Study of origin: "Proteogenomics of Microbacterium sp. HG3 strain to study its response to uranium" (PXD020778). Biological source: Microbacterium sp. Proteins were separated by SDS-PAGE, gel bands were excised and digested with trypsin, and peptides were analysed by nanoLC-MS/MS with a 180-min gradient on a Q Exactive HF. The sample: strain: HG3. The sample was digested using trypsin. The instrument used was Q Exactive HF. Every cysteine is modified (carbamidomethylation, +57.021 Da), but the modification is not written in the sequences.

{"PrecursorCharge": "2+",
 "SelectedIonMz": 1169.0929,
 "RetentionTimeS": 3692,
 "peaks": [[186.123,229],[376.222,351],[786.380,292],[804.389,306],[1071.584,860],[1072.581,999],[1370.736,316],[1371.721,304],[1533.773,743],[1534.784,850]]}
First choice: GGEFDGKIYGIEPGAGLTAQTQK
Reliability: 60%
Alternatives: nothing close
Neutral mass: 2336.171 Da
Annotated peaks:
- 376.22: y3
- 1071.58: y11
- 1370.74: y14
- 1533.77: y15
- 804.39: b8
- 786.38: b8-H2O
- 186.12: internal GK
- 1072.58: y11 13C
- 1534.78: y15 13C